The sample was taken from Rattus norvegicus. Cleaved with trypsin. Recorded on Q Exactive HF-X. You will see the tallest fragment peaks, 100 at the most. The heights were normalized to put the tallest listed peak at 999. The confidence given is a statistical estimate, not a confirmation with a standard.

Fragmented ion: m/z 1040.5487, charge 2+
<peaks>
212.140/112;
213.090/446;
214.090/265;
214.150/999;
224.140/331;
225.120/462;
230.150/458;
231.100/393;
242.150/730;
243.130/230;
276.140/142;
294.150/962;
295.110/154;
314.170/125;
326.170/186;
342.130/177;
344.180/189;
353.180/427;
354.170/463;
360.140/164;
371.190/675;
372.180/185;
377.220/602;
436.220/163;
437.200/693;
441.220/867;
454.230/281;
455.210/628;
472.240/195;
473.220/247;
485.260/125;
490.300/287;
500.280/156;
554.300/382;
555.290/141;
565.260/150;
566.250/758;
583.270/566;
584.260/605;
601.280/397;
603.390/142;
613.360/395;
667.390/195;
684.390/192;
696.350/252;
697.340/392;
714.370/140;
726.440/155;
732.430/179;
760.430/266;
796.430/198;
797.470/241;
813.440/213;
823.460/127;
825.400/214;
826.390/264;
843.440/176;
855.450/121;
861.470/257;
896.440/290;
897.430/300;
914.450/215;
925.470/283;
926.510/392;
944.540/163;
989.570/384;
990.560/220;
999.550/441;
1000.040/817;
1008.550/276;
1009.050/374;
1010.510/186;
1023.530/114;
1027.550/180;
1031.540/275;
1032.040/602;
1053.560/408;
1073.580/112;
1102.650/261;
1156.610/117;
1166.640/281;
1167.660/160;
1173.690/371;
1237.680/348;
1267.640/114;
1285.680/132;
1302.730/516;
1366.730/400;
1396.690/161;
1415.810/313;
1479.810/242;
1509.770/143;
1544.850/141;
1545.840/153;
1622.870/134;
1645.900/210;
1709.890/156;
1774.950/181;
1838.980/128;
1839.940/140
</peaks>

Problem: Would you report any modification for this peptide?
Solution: Yes, this peptide has oxidation on M16.

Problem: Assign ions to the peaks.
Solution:
mz,ion
294.15,y2 +M[Oxidation]K
441.22,y3 +F
554.30,y4 +L
667.39,y5 +L
796.43,y6 +E
925.47,y7 +E
1053.56,y8 +K
1166.64,y9 +L
1237.68,y10 +A
1366.73,y11 +E
1479.81,y12 +I
1709.89,y14 +TE
855.45,y14++
1838.98,y15 +E
242.15,b2 +QL
371.19,b3 +E
472.24,b4 +T
601.28,b5 +E
714.37,b6 +I
914.45,b8 +EA
1027.55,b9 +L
230.15,y2-CH4SO
276.14,y2-H2O
377.22,y3-CH4SO
490.30,y4-CH4SO
603.39,y5-CH4SO
732.43,y6-CH4SO
861.47,y7-CH4SO
989.57,y8-CH4SO
1102.65,y9-CH4SO
1173.69,y10-CH4SO
1302.73,y11-CH4SO
1415.81,y12-CH4SO
1544.85,y13-CH4SO
1645.90,y14-CH4SO
823.46,y14-CH4SO++
1774.95,y15-CH4SO
224.14,b2-H2O
225.12,b2-NH3
353.18,b3-H2O
354.17,b3-NH3
454.23,b4-H2O
455.21,b4-NH3
583.27,b5-H2O
584.26,b5-NH3
696.35,b6-H2O
697.34,b6-NH3
825.40,b7-H2O
826.39,b7-NH3
896.44,b8-H2O
897.43,b8-NH3
1010.51,b9-NH3
1267.64,b11-NH3
1396.69,b12-NH3
1509.77,b13-NH3
1622.87,b14-NH3
1008.55,p-CH4SO++
1031.54,p-H2O++
1032.04,p-NH3++
295.11,internal FM[Oxidation]
314.17,internal IEA
326.17,internal LET-H2O
342.13,internal ETE-H2O
344.18,internal LET
360.14,internal ETE
485.26,internal EELL
1009.05,p-CH4SO++ isotope
1545.84,y13-CH4SO isotope

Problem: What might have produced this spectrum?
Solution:
1) QLETEIEALKEELLFM[Oxidation]K (confidence 0.99)

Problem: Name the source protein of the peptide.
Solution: Keratin, type I cytoskeletal 18 (Krt18, Q5BJY9), residues 191 to 207.